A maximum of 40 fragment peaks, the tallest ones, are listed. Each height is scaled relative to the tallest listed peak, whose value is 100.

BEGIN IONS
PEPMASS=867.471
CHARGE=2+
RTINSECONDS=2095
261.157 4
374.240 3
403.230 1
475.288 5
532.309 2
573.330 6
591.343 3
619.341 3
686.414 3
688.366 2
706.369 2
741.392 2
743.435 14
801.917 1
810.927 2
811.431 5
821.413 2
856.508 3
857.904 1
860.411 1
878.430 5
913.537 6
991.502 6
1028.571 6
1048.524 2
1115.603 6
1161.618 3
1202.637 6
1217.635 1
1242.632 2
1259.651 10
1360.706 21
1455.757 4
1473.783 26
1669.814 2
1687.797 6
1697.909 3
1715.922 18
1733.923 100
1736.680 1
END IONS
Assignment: IFITGSSDGLGLGLNAAK
Estimated probability: 0.99
PTMs: none
Elemental formula: C77H128N20O25
Backbone bonds with an ion: 13 of 17
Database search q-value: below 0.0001
Protein's organism: Periconia digitata
Neutral mass: 1732.927 Da
Annotation: 403.230 (y4) | 573.330 (y6 +GL) | 686.414 (y7 +L) | 743.435 (y8 +G) | 856.508 (y9 +L) | 913.537 (y10 +G) | 1028.571 (y11 +D) | 1115.603 (y12 +S) | 1202.637 (y13 +S) | 1259.651 (y14 +G) | 1360.706 (y15 +T) | 1473.783 (y16 +I) | 810.927 (y17^2 +F) | 261.157 (b2 +IF) | 374.240 (b3 +I) | 475.288 (b4 +T) | 532.309 (b5 +G) | 619.341 (b6 +S) | 706.369 (b7 +S) | 821.413 (b8 +D) | 878.430 (b9 +G) | 991.502 (b10 +L) | 1048.524 (b11 +G) | 1161.618 (b12 +L) | 1242.632 (y14-NH3) | 1455.757 (y16-H2O) | 801.917 (y17-H2O^2) | 688.366 (b7-H2O) | 860.411 (b9-H2O) | 591.343 (a6) | 1733.923 (precursor)

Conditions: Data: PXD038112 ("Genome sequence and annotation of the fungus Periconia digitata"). Sample source (organism): Periconia digitata. Sample conditions: strain: Y3 (CNCM I-4278); material: mycelium. The digestion used trypsin. The instrument used was timsTOF Pro.